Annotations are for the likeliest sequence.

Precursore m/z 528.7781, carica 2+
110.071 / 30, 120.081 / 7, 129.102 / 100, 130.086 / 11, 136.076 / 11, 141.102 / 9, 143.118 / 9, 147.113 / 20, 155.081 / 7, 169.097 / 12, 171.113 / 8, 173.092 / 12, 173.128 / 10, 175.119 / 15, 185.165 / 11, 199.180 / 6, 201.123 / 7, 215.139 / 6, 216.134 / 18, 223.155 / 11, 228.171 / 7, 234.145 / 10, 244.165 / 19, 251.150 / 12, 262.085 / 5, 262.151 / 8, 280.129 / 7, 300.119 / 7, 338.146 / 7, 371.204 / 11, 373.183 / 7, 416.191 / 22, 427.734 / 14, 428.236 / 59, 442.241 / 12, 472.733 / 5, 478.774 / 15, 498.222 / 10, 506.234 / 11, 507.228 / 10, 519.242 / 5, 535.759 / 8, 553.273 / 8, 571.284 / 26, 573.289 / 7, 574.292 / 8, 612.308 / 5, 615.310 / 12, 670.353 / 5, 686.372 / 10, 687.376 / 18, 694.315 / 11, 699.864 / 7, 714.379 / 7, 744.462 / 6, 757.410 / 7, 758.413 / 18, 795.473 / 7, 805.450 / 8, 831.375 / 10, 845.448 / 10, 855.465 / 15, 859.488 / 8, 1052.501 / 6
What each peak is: y1 +K 147.11, y7 795.47, b2 +TC(cam) 262.09, y1-H2O 129.10, y1-NH3 130.09, imm(H) 110.07
Candidate: TC(cam)LLLHGDK
Match probability: 0.90
Theoretical neutral mass: 1055.5434 Da | Bonds covered: 2 of 8 | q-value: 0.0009 | Protein match: UDP-2,3-diacylglucosamine hydrolase (lpxH, A0AA86ALB0) | Residues the ladder does not order: T1-C2, L3-D8
Likely co-fragmented peptide: VKTNDGVLSKPSDTVEAHSK (4+, m/z 528.78): b2 228.17, y2 234.15, y3 371.20, y4 442.24, y5 571.28, b6 615.31, y6 670.35, b7 714.38

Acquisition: The study covers Sulfurospirillum multivorans and Sulfurospirillum cavolei NBRC 109482. The sample: material: cells; extract: crude extract, short SDS gel cleanup. The sample was digested using trypsin. MS instrument: Orbitrap Fusion | fragmentation: HCD.